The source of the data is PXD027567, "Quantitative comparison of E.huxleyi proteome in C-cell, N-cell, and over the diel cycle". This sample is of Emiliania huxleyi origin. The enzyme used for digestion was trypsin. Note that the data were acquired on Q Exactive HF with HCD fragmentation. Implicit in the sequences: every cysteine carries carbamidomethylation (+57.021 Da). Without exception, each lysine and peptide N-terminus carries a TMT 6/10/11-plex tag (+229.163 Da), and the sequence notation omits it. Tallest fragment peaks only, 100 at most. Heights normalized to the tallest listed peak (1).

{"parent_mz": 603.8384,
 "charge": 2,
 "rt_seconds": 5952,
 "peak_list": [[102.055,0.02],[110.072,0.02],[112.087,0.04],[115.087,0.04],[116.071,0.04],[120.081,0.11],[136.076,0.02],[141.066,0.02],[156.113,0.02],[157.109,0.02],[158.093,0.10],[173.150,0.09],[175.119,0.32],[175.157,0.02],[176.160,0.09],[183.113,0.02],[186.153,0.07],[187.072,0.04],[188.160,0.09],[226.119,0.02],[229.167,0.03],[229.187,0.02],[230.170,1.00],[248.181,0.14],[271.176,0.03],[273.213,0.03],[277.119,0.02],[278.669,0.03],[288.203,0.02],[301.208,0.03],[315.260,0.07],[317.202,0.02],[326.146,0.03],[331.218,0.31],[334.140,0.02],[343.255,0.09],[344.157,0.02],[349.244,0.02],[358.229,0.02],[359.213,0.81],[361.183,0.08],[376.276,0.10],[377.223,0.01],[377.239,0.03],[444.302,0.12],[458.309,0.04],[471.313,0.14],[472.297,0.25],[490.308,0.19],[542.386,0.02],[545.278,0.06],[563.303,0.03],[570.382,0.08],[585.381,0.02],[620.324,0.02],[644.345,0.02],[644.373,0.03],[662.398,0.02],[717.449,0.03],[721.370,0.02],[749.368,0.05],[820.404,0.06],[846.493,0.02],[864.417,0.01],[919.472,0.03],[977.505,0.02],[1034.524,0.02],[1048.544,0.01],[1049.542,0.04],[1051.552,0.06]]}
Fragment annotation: 175.119 y1+ +R; 288.203 y2+ +L; 458.309 y4+ +AV; 644.373 y6+ +GE; 377.239 b1+ +F; 563.303 b3+ +GE; 620.324 b4+ +G; 749.368 b5+ +E; 820.404 b6+ +A; 919.472 b7+ +V; 157.109 y1-H2O+; 158.093 y1-NH3+; 271.176 y2-NH3+; 349.244 a1+; 721.370 a5+; 102.055 imm. E; 112.087 imm. R-NH3; 120.081 imm. F; 230.170 tag ion
Top hit: FGEGEAVLR
Chance of being right: 0.99
Theoretical neutral mass: 1205.6607 Da
Explained intensity: 35%
Backbone bonds with an ion: 7 of 8
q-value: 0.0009
Order not fixed by the main ion series: G2-E3